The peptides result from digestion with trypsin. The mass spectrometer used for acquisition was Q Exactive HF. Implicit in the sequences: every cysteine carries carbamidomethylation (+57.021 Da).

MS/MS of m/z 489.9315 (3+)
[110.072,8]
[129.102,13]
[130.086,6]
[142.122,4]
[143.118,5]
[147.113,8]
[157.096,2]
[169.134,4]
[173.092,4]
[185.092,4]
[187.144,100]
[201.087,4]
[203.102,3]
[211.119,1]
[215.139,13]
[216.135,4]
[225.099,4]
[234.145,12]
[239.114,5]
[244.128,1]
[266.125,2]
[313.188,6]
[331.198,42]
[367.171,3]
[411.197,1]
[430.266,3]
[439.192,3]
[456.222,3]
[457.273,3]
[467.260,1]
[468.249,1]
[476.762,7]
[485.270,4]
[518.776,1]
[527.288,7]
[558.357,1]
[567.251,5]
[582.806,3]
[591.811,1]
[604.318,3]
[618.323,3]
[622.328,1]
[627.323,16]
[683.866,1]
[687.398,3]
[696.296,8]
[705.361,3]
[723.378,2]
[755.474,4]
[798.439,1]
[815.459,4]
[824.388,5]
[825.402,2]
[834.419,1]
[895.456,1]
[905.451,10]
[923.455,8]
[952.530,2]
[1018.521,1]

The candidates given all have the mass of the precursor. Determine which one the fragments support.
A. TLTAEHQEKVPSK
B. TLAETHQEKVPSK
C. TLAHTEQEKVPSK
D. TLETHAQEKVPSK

Answer: B
The b and y ion matches total 12 for A, 14 for B, 11 for C and 10 for D.

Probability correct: 99%
Identified fragments: 110.072: imm(H) | 129.102: y1-H2O | 130.086: y1-NH3 | 147.113: y1 | 157.096: y3-H2O 2+ | 173.092: internal AE-CO | 185.092: internal PS | 187.144: a2 | 201.087: internal AE | 211.119: internal TH-CO | 215.139: b2 | 216.135: y2-H2O | 234.145: y2 | 239.114: internal TH | 266.125: internal HQ | 313.188: y3-H2O | 331.198: y3 | 367.171: internal THQ | 430.266: y4 | 439.192: internal AETH | 468.249: y8-NH3 2+ | 476.762: y8 2+ | 485.270: internal QEKV | 518.776: y9-NH3 2+ | 527.288: y9 2+ | 558.357: y5 | 582.806: y10-H2O 2+ | 591.811: y10 2+ | 618.323: y11-H2O 2+ | 627.323: y11 2+ | 683.866: y12 2+ | 687.398: y6 | 798.439: y7-NH3 | 815.459: y7 | 952.530: y8